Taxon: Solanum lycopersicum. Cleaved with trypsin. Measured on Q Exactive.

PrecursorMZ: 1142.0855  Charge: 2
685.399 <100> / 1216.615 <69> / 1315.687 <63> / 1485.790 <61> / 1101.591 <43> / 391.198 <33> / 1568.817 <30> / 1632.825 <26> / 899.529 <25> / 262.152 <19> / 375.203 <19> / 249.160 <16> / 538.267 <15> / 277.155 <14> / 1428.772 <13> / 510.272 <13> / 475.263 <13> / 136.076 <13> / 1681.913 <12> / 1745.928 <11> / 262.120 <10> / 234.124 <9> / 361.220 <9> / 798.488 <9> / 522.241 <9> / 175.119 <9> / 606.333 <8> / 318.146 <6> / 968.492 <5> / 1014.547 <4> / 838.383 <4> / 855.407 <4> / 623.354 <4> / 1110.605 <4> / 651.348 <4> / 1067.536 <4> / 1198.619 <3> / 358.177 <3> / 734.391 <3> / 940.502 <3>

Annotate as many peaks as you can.
y_1+ +R at 175.119; y_2+ +S at 262.152; y_3+ +V at 361.220; y_4+ +N at 475.263; y_6+ +PL at 685.399; y_7+ +L at 798.488; y_8+ +T at 899.529; y_10+ +SD at 1101.591; y_11+ +D at 1216.615; y_12+ +V at 1315.687; y_13+ +L at 1428.772; y_14+ +G at 1485.790; y_15+ +M[Oxidation] at 1632.825; b_2+ +YL at 277.155; b_3+ +N at 391.198; b_4+ +F at 538.267; b_5+ +L at 651.348; b_7+ +M[Oxidation]G at 855.407; b_8+ +L at 968.492; y_14-H2O++ at 734.391; y_16-CH4SO+ at 1681.913; b_7-NH3+ at 838.383; a_2+ at 249.160; a_4+ at 510.272; a_5+ at 623.354; a_8+ at 940.502; internal NF-CO at 234.124; internal NF at 262.120; internal LM[Oxidation]G at 318.146; internal LNF at 375.203; internal NFLM[Oxidation] at 522.241; imm Y at 136.076

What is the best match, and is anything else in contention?
1) YLNFLM[Oxidation]GLVDSDTLPLNVSR (confident, 99%)